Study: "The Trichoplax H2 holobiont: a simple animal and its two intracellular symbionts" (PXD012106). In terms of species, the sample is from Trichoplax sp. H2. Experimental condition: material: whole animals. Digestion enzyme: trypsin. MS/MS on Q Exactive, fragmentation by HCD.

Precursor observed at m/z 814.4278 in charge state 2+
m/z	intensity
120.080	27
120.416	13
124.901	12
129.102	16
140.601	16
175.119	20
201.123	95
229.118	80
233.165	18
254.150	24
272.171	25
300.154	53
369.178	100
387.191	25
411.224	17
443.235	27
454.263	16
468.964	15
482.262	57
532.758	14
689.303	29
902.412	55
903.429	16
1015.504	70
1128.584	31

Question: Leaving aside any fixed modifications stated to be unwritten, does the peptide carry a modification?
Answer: None.

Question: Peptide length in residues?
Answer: Its length is 15 residues.

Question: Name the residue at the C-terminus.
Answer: R = arginine.

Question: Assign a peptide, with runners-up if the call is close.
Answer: DLASIILNVMDGNPR
Confidence: confident, 99%
Other contenders: nothing close

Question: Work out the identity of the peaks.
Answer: 175.119 is y1; 201.123 is a2; 229.118 is b2; 272.171 is y2; 300.154 is b3; 369.178 is b4-H2O; 443.235 is y4; 482.262 is b5-H2O; 689.303 is y6; 902.412 is y8; 1015.504 is y9; 1128.584 is y10

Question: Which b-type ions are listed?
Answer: b2 and b3.